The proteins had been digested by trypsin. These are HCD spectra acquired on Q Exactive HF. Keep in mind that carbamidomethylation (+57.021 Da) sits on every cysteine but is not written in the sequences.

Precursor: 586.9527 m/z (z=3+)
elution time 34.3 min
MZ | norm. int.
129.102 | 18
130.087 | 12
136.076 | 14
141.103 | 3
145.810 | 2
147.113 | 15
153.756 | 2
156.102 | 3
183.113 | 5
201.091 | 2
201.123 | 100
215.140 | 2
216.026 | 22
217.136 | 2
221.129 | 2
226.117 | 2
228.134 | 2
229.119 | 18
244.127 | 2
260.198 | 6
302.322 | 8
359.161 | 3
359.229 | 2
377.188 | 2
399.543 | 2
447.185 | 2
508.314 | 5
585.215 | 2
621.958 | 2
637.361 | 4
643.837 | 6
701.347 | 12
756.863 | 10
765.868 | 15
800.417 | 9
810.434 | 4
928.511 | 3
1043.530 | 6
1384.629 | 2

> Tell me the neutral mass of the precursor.
The calculation (m/z − 1.00728) × 3 returns 1757.836 Da.

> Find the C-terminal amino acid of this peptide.
Residue: lysine (K).

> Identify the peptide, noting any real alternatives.
DLEDDKDKYETFLK
ID confidence: 0.99

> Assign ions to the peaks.
mz,ion
201.123,a2
129.102,y1-H2O
229.119,b2
765.868,y12++
147.113,y1
136.076,imm Y
130.087,y1-NH3
701.347,y11++
756.863,y12-H2O++
800.417,y6
643.837,y10++
1043.530,y8
260.198,y2
508.314,y4
637.361,y5
928.511,y7
244.127,DK internal